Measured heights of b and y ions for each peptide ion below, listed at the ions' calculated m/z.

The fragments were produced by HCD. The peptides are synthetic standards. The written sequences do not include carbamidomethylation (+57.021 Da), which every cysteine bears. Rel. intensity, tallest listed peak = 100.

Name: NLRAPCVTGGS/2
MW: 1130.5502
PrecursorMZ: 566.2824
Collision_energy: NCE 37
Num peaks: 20
106.050 39 y1+
163.071 37 y2+
220.093 8 y3+
228.134 15 b2+
276.666 10 b5++
321.140 18 y4+
356.682 24 b6++
384.235 42 b3+
406.216 4 b7++
420.209 2 y5+
455.272 35 b4+
456.740 10 b8++
513.761 2 b10++
552.325 7 b5+
712.356 100 b6+
811.424 43 b7+
904.431 16 y9+
912.472 21 b8+
969.493 13 b9+
1026.515 1 b10+

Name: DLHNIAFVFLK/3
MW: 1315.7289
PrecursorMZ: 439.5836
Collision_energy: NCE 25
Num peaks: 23
147.113 13 y1+
204.136 1 y3++
229.118 1 b2+
240.614 1 b4++
253.670 4 y4++
260.197 19 y2+
297.156 3 b5++
327.205 6 y5++
332.674 4 b6++
362.723 1 y6++
366.177 10 b3+
406.208 1 b7++
407.265 45 y3+
480.220 48 b4+
506.334 40 y4+
544.816 4 y9++
593.304 70 b5+
601.358 1 y10++
653.402 100 y5+
664.341 32 b6+
724.439 15 y6+
811.410 10 b7+
910.478 1 b8+

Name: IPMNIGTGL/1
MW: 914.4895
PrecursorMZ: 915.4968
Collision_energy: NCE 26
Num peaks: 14
189.123 1 y2+
211.144 7 b2+
290.171 3 y3+
342.185 4 b3+
347.193 6 y4+
456.228 100 b4+
460.277 11 y5+
569.312 99 b5+
574.320 18 y6+
626.333 28 b6+
705.360 7 y7+
727.381 29 b7+
784.402 26 b8+
802.413 68 y8+

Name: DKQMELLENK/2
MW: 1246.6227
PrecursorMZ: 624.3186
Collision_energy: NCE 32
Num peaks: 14
147.113 33 y1+
244.129 75 b2+
261.156 83 y2+
372.188 71 b3+
373.181 10 b6++
390.198 29 y3+
566.805 30 y9++
632.271 11 b5+
745.409 44 y6+
858.439 15 b7+
876.450 100 y7+
987.482 60 b8+
1004.508 78 y8+
1101.525 4 b9+